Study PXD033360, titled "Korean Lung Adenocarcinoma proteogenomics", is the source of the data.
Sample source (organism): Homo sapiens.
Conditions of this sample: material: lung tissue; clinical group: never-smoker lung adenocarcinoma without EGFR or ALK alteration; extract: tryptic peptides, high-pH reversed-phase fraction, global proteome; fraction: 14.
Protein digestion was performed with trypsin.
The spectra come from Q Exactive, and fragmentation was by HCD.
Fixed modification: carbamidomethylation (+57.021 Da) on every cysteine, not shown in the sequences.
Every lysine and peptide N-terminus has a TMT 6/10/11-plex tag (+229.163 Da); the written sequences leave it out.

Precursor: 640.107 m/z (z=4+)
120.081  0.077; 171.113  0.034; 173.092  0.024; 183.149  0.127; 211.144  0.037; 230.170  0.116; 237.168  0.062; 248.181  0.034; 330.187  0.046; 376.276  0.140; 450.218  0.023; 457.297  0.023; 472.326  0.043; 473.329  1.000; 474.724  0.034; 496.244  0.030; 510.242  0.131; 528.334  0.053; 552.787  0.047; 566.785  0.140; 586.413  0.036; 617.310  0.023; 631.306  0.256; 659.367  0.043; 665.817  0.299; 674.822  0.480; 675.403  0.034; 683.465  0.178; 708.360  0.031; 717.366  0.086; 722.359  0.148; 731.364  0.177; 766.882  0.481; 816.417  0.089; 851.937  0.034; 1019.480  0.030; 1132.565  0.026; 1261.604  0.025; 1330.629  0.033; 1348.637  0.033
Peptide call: RGTDECAIESIAVAATPIPK
Posterior probability: 0.99
Next best: none
Chemical formula: C105[13C]8H191N27[15N]2O35S; Calculated mass: 2556.3987 Da; Matched intensity: 89%; From protein: Dipeptidyl peptidase 1 (CTSC, P53634); Organism: Homo sapiens; Residues whose order the peaks leave open: R1-D4, E5-C6, A15-T16
Identified fragments:
- y2, 473.329
- b12^2, 766.882
- b10^2, 674.822
- b10-H2O^2, 665.817
- b9^2, 631.306
- y4, 683.465
- b11^2, 731.364
- b11-H2O^2, 722.359
- b8^2, 566.785
- y1, 376.276
- b7^2, 510.242
- internal PI-CO, 183.149
- intact tag, 230.170
- b13^2, 816.417
- y2^2, 237.168
- b4^2, 330.187
- b4, 659.367
- internal PI, 211.144
- y3, 586.413
- b14^2, 851.937
- internal AV, 171.113
- b6^2, 474.724
- b10-H2O, 1330.629
- b10, 1348.637
- b7, 1019.480
- b8, 1132.565
- b9, 1261.604
- internal AT, 173.092